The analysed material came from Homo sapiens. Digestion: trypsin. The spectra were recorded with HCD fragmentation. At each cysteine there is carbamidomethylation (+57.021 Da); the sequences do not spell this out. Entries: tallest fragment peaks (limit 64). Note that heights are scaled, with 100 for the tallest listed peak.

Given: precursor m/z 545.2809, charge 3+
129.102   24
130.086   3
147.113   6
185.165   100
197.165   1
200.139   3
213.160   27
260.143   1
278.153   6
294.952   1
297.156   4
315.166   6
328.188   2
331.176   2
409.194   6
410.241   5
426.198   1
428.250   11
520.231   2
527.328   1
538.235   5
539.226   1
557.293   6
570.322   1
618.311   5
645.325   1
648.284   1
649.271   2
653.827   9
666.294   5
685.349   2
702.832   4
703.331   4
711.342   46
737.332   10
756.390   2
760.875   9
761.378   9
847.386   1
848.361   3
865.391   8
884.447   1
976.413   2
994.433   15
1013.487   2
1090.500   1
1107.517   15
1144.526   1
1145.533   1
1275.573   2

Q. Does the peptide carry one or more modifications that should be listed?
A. No, none to report.

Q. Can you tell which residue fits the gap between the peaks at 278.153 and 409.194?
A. The peaks are 131.041 apart, matching methionine (M) with residue mass 131.040.

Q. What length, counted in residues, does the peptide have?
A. 14 amino acid residues.

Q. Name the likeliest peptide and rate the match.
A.
* LVDAKLEQAQEMMK (near certain)

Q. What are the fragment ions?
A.
| m/z | ion |
|---|---|
| 147.113 | y1 |
| 278.153 | y2 |
| 409.194 | y3 |
| 538.235 | y4 |
| 666.294 | y5 |
| 737.332 | y6 |
| 865.391 | y7 |
| 994.433 | y8 |
| 1107.517 | y9 |
| 618.311 | y10^2 |
| 653.827 | y11^2 |
| 711.342 | y12^2 |
| 760.875 | y13^2 |
| 213.160 | b2 |
| 328.188 | b3 |
| 129.102 | y1-18 |
| 130.086 | y1-17 |
| 260.143 | y2-18 |
| 520.231 | y4-18 |
| 648.284 | y5-18 |
| 649.271 | y5-17 |
| 847.386 | y7-18 |
| 848.361 | y7-17 |
| 976.413 | y8-18 |
| 1090.500 | y9-17 |
| 702.832 | y12-17^2 |
| 185.165 | a2 |
| 200.139 | internal AK |
| 315.166 | internal DAK |
| 428.250 | internal DAKL |
| 703.331 | y12-17^2+i |
| 761.378 | y13^2+i |

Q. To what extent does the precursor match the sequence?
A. m/z (calc) = 545.2811; error = -0.4 ppm.

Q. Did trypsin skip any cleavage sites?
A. 1 missed: after K5.

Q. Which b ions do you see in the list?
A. b2 and b3.